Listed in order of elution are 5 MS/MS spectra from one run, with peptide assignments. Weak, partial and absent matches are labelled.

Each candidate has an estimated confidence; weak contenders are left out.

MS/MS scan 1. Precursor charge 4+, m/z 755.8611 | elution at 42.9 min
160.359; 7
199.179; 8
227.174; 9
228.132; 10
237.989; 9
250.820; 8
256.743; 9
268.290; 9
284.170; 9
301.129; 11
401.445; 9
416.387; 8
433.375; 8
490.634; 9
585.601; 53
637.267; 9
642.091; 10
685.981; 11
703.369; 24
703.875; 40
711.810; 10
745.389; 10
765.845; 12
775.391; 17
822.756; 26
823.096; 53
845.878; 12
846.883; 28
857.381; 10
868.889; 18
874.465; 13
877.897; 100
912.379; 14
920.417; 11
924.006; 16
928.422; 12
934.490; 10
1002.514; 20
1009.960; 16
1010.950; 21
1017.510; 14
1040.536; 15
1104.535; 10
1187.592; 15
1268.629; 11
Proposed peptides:
#1 ILQEYQVQYTPQGDSDN(+0.98)GKENQTVHK	0.80
Fragment assignments:
a2	199.179
b2	227.174
y2	284.170
y16+++	585.601
b6	775.391
y16-H2O++	868.889
b7	874.465
y16++	877.897
y17++	928.422
b8	1002.514
y18++	1009.960
y9	1040.536

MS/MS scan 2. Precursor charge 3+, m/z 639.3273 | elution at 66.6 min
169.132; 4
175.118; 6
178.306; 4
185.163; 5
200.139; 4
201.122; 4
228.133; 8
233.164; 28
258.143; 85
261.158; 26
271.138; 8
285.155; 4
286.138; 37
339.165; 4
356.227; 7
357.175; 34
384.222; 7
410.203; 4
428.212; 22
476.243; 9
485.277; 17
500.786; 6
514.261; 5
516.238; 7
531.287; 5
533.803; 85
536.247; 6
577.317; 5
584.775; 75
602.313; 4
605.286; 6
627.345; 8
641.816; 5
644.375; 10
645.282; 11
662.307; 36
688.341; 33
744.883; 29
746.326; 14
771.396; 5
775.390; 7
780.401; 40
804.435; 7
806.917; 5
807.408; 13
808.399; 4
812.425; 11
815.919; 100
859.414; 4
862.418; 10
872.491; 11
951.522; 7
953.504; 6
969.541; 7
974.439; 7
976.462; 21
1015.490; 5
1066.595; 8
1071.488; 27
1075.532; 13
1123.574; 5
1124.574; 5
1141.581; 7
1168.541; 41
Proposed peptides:
#1 (+57.02)-DLAALGDKVNSLGETAER	0.45
#2 D(+57.02)LAALGDKVNSLGETAER	0.25
Fragment assignments (first sequence):
y1	175.118
SL internal	201.122
a2	258.143
b2	286.138
b3-H2O	339.165
b3	357.175
b4-H2O	410.203
b4	428.212
y4	476.243
y11++	602.313
y5	605.286
y6-NH3	645.282
y6	662.307
y13++	688.341
y14++	744.883
b15++	771.396
y7	775.390
y15++	780.401
y16-NH3++	807.408
y16++	815.919
y8	862.418
y9	976.462
y10	1075.532
b11-H2O	1123.574
b11-H2O M+1	1124.574
b11	1141.581

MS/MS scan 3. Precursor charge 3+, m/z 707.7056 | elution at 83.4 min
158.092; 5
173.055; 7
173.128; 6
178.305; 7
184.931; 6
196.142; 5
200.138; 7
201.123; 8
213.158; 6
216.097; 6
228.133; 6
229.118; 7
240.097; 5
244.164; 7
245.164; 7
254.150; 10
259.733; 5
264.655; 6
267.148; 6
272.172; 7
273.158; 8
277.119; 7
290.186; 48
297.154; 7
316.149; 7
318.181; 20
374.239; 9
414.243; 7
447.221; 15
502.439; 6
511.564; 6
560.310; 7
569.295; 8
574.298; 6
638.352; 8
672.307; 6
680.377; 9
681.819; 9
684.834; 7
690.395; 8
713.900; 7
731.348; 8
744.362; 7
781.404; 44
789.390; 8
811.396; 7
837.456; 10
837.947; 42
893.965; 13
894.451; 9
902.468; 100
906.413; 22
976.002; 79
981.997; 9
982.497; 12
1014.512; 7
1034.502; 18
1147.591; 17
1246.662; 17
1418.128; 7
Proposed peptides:
#1 (+57.02)-LFEISDIVIKDSNTDVGAK	0.75
Fragment assignments:
y2-H2O	200.138
y2-NH3	201.123
IV internal	213.158
NT internal	216.097
VGA internal	228.133
DI internal	229.118
FE internal	277.119
a2	290.186
ISD internal	316.149
b2	318.181
y4	374.239
b3	447.221
b4	560.310
y11++	574.298
y13++	680.377
b6-H2O	744.362
y15++	781.404
y16++	837.947
y17++	902.468
y9	906.413
y18++	976.002
y10	1034.502
y11	1147.591
y12	1246.662

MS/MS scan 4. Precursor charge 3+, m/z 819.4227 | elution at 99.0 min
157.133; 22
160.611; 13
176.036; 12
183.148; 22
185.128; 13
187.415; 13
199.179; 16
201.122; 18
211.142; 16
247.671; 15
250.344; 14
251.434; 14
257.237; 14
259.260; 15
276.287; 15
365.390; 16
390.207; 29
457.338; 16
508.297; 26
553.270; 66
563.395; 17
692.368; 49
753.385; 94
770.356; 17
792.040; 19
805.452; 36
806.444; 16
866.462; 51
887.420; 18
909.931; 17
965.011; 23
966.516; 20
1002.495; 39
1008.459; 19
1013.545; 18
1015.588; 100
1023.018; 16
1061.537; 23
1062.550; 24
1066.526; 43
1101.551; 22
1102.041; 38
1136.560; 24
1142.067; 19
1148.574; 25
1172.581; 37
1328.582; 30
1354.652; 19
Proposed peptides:
#1 IANDNSLNH(+57.02)EYLPILGLAEFR	0.30
#2 IANDNSLNHE(+57.02)YLPILGLAEFR	0.05
Fragment assignments (first sequence):
a2	157.133
b2	185.128
y9++	508.297
y6	692.368
y7	805.452
y16++	965.011
y9	1015.588
y19++	1136.560
b11	1328.582

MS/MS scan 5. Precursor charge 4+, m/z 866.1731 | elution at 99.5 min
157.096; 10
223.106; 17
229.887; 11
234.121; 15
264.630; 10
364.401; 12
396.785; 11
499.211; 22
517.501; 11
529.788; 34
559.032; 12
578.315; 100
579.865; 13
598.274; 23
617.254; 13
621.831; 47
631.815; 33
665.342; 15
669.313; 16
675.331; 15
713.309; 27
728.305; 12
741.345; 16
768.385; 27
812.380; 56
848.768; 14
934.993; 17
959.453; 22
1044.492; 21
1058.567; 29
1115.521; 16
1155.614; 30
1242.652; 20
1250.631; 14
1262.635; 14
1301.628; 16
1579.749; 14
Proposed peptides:
#1 SYIEGYVPSQADVAVFEAVSSP(+15.99)PPADLC(+57.02)HALR	0.10
#2 SYIEGYVPSQADVAVFEAVSSPP(+15.99)PADLC(+57.02)HALR	0.10
#3 SYIEGYVPSQADVAVFEAVSSPPP(+15.99)ADLC(+57.02)HALR	0.10
#4 SYIEGYVPSQADVAVFEAVSSPPPADLC(+57.02)H(+15.99)ALR	0.05
Fragment assignments (first sequence):
a2	223.106
PSQAD internal	499.211
y11++	631.815
y12++	675.331
b6	713.309
y14++	768.385
b7	812.380
y11	1262.635
b15	1579.749

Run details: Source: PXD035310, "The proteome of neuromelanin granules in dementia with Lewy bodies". The biological source of the sample is Homo sapiens. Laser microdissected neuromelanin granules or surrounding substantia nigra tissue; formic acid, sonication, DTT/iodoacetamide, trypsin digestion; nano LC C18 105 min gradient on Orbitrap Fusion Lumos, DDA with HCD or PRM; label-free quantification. Proteins were digested with trypsin. The instrument in this experiment was Orbitrap Fusion Lumos; ions were fragmented by HCD.